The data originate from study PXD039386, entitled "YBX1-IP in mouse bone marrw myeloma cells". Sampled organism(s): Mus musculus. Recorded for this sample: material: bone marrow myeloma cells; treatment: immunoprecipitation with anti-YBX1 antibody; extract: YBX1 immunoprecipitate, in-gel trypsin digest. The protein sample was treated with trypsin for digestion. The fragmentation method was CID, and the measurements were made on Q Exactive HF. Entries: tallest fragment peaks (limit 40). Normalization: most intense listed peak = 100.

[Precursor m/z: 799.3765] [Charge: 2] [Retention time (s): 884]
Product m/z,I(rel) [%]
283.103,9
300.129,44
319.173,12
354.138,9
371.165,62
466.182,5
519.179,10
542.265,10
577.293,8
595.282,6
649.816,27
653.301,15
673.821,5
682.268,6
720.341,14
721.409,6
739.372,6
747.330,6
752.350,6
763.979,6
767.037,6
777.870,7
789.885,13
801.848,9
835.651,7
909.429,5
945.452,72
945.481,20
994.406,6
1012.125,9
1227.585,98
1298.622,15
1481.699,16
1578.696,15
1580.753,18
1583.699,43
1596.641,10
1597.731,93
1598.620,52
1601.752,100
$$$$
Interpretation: [Carbamidomethyl]-NQAPGQPGASQWGSR
Est. probability: 0.35
Competing matches: none of these, 0.65
Measured neutral mass: 1596.738 Da
Labelled peaks: 283.10 (b2-NH3); 300.13 (b2); 319.17 (y3); 354.14 (b3-NH3); 371.17 (b3); 649.82 (y13(2+)); 653.30 (b6); 720.34 (y6); 945.45 (y9); 1227.59 (y12); 1298.62 (y13)